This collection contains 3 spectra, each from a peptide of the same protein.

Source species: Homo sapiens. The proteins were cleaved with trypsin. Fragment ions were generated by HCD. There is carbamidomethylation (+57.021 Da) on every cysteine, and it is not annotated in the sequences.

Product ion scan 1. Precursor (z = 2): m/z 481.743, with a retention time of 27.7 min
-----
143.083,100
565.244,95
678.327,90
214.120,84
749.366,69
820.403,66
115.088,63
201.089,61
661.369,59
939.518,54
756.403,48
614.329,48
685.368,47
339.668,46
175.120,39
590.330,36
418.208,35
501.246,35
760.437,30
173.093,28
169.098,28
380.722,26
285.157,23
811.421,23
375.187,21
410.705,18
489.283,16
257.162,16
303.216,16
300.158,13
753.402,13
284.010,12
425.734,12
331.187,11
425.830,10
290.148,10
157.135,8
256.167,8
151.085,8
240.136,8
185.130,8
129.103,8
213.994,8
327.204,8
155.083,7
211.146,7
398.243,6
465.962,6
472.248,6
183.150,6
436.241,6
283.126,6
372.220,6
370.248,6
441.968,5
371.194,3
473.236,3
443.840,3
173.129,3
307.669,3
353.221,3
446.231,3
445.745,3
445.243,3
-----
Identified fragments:
115.09: a2
143.08: b2
157.14: internal-AL-CO
175.12: y1
185.13: internal-AL
214.12: b3
256.17: internal-AAL
257.16: a4
283.13: y4(2+)
285.16: b4
290.15: y2
307.67: y5-CH4SO(2+)
327.20: internal-AAAL
339.67: y5(2+)
370.25: a5
375.19: y6(2+)
398.24: b5
410.71: y7(2+)
418.21: y3
501.25: y4-CH4SO
565.24: y4
614.33: y5-CH4SO
678.33: y5
685.37: y6-CH4SO
749.37: y6
756.40: y7-CH4SO
820.40: y7
Leading candidate: AAAALM[+15.9949]QDR 0.99
Another precursor seems to contribute: AEVATGEKR (2+), giving b2 201.09, b3 300.16, y2 303.22, b4 371.19, y4 489.28, y5 590.33, y6 661.37, y7 760.44

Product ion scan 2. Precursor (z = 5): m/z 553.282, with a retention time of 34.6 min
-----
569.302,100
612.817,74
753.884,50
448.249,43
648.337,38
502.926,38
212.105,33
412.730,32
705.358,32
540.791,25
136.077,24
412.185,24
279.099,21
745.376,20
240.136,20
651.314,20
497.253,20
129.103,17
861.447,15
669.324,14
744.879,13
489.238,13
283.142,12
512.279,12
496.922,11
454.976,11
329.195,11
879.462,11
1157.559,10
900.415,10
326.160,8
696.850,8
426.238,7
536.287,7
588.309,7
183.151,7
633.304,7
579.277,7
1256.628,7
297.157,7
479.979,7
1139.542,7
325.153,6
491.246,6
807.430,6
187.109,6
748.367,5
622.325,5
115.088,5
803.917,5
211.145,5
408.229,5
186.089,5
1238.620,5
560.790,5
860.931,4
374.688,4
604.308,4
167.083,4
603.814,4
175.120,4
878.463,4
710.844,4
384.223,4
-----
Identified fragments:
136.08: imm. Y
175.12: y1
183.15: internal-PL-CO
186.09: internal-NA
211.15: internal-PL
212.11: internal-PN
240.14: b2-H2O
279.10: internal-YD
283.14: internal-PNA
297.16: internal-PAQ
326.16: b6-H2O(2+)
329.20: y3
374.69: b7-H2O(2+)
384.22: y7(2+)
408.23: b4-H2O
412.19: internal-PAQD
412.73: y8(2+)
426.24: b4
448.25: y9(2+)
489.24: internal-DPLY
502.93: y16(3+)
512.28: y10(2+)
536.29: b5-H2O
540.79: y11(2+)
560.79: y12-NH3(2+)
569.30: y12(2+)
579.28: b10(2+)
588.31: internal-PLYDV
603.81: y13-H2O(2+)
604.31: y13-NH3(2+)
612.82: y13(2+)
622.33: internal-PAQDPL
648.34: y14(2+)
651.31: b6-H2O
669.32: b6
696.85: y15-NH3(2+)
705.36: y15(2+)
744.88: y16-H2O(2+)
745.38: y16-NH3(2+)
748.37: b7-H2O
753.88: y16(2+)
807.43: y8-NH3
860.93: y18(2+)
861.45: b8-H2O
878.46: y9-NH3
879.46: b8
1139.54: b23(2+)
1157.56: b10
1238.62: b11-H2O
1256.63: b11
Leading candidate: EKPAQDPLYDVPNASGGQAGGPQRPGR 0.99

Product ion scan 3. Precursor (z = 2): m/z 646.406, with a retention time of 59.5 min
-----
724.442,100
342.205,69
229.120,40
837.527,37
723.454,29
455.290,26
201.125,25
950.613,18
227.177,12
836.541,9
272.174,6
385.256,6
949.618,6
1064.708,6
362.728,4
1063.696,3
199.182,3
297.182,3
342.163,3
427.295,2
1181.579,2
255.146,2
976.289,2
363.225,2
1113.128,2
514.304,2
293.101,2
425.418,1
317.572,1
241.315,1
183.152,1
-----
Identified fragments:
199.18: internal-IL-CO
201.13: a2
227.18: internal-IL
229.12: b2
255.15: y2-NH3
272.17: y2
342.21: b3
362.73: y6(2+)
385.26: y3
427.30: a4
455.29: b4
514.30: y4
724.44: y6
837.53: y7
950.61: y8
1063.70: y9
Leading candidate: DILLLPLQ[+0.9840]LPR 0.99

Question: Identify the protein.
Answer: Ras and Rab interactor 1 (RIN1, Q13671).

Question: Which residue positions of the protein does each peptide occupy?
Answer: EKPAQDPLYDVPNASGGQAGGPQRPGR (28-54), DILLLPLQLPR (153-163), AAAALMQDR (367-375).

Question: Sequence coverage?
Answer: Coverage: 47 of 783 residues, 6%.